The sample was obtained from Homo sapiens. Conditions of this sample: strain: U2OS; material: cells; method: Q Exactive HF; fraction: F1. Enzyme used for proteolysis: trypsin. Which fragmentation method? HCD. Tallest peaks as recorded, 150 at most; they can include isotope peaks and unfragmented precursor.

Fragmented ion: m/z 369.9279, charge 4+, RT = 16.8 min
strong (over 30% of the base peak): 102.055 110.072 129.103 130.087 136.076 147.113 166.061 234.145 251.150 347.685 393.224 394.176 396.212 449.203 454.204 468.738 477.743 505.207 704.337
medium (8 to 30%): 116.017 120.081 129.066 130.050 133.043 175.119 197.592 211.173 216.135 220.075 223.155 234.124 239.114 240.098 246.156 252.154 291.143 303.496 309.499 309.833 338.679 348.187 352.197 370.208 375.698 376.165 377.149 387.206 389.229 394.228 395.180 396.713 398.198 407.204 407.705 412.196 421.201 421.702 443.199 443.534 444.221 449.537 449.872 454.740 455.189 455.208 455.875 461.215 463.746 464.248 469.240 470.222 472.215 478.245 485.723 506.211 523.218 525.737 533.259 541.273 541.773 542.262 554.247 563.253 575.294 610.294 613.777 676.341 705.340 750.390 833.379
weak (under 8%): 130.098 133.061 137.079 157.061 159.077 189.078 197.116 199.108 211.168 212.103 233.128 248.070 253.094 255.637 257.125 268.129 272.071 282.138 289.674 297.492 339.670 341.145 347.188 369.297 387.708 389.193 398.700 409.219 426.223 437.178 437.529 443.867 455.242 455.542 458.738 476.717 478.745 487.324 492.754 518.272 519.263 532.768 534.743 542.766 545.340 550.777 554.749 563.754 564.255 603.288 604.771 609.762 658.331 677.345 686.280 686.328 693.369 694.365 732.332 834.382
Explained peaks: 147.113 (y1), 234.145 (y2), 394.176 (y3), 197.592 (y3^2), 523.218 (y4), 686.280 (y5), 470.222 (y7^2), 534.743 (y8^2), 563.253 (y9^2), 613.777 (y10^2), 251.150 (b2), 352.197 (b3), 409.219 (b4), 347.685 (b6^2), 396.212 (b7^2), 477.743 (b8^2), 542.262 (b9^2), 129.103 (y1-18), 130.087 (y1-17), 216.135 (y2-18), 376.165 (y3-18), 377.149 (y3-17), 189.078 (y3-17^2), 505.207 (y4-18), 461.215 (y7-18^2), 525.737 (y8-18^2), 554.247 (y9-18^2), 604.771 (y10-18^2), 338.679 (b6-18^2), 387.206 (b7-18^2), 468.738 (b8-18^2), 533.259 (b9-18^2), 223.155 (a2), 159.077 (internal TG), 220.075 (internal C(+57.02)S-28), 239.114 (internal HT), 248.070 (internal C(+57.02)S), 444.221 (internal TGER), 102.055 (immonium E), 110.072 (immonium H), 133.043 (immonium C(cam)), 136.076 (immonium Y), 137.079 (immonium Y isotope), 252.154 (b2 isotope), 348.187 (b6^2 isotope), 387.708 (b7-18^2 isotope), 395.180 (y3 isotope), 396.713 (b7^2 isotope), 469.240 (b8-18^2 isotope), 478.245 (b8^2 isotope), 478.745 (b8^2 2nd isotope), 506.211 (y4-18 isotope), 542.766 (b9^2 isotope), 554.749 (y9-18^2 isotope), 563.754 (y9^2 isotope), 564.255 (y9^2 2nd isotope)
Ranking:
#1 LHTGERPYEC(+57.02)SK, probability 0.80
#2 IHTGERPYEC(+57.02)SK, probability 0.15
I/L variants: identical fragment masses.